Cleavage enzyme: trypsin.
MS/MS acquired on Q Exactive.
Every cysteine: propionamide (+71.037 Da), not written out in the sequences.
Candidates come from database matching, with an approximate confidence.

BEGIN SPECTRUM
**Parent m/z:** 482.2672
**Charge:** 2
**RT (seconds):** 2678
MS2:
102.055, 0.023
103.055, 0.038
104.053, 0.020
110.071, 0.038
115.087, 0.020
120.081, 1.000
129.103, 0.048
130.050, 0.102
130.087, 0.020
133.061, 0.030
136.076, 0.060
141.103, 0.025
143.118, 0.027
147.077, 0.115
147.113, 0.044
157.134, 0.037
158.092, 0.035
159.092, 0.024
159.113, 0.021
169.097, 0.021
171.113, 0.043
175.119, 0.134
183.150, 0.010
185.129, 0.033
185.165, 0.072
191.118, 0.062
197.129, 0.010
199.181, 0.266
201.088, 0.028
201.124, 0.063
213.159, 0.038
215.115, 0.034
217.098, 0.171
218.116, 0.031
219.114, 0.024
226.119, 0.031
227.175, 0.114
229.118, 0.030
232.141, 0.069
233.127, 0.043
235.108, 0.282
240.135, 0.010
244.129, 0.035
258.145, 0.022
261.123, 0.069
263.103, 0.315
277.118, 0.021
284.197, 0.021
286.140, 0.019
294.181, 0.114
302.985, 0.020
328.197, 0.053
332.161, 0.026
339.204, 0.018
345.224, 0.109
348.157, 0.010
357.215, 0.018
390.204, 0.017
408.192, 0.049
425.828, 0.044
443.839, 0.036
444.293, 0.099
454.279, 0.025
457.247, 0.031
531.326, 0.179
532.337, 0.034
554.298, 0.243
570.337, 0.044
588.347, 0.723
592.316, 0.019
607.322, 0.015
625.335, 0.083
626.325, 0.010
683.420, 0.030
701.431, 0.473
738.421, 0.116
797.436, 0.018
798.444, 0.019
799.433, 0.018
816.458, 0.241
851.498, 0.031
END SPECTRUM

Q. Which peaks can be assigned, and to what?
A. y1 +R 175.119, y2 +G 232.141, y3 +L 345.224, y4 +V 444.293, y5 +S 531.326, y6 +G 588.347, y7 +L 701.431, y8 +D 816.458, b2 +FD 263.103, y1-NH3 158.092, y2-NH3 215.115, y3-NH3 328.197, y6-H2O 570.337, y7-H2O 683.420, y8-H2O 798.444, y8-NH3 799.433, a2 235.108, int LG-CO 143.118, int LG 171.113, int VL-CO 185.165, int DL-CO 201.124, int VL 213.159, int GSV-H2O 226.119, int DL 229.118, int LGS-H2O 240.135, int GSV 244.129, int LGS 258.145, int DLG 286.140, int LGSV 357.215, imm. F 120.081

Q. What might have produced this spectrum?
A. FDLGSVLGR
Posterior probability: 99%

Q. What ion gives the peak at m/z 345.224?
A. m/z 345.224 is y3: the last 3 residues (LGR), charge 1+.

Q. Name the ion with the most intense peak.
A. For m/z 120.081, the assignment is imm. F: the immonium ion of phenylalanine.

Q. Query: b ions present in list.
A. b2.